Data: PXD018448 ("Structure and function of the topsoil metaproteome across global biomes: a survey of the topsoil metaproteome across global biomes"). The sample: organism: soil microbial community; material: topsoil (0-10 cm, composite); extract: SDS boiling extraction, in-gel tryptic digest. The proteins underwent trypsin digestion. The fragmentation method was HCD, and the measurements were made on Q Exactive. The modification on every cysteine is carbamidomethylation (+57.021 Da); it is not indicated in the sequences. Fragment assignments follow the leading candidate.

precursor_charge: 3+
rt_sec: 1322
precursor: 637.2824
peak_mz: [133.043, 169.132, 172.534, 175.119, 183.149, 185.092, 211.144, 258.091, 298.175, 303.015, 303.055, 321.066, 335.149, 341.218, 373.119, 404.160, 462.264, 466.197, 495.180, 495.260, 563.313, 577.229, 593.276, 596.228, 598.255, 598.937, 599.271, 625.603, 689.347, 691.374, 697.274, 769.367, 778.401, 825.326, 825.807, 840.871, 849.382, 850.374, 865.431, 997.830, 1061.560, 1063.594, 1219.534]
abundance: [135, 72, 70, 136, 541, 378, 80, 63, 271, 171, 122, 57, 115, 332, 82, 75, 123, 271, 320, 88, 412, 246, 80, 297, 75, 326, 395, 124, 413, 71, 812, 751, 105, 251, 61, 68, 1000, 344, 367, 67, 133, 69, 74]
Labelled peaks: 133.043: imm C(cam), 175.119: y1, 185.092: a2, 258.091: internal-PC, 321.066: internal-CC, 373.119: b3, 462.264: y4, 563.313: y5, 598.937: y15(3+), 599.271: y15(3+) iso1, 689.347: y12(2+), 691.374: y6, 769.367: y13(2+), 778.401: y7, 840.871: y14-17(2+), 849.382: y14(2+), 865.431: y8, 1061.560: y10
Proposed sequence: DPCCCRPVSSQTTVSR
Match confidence: 90%
Alternatives: DPCCCRPVSSTQTVSR (confidence 10%)
Modified residues: only the fixed ones; Molecular formula: C73H124N26O28S3; Monoisotopic mass: 1908.8241 Da; Mass error: +0.7 ppm; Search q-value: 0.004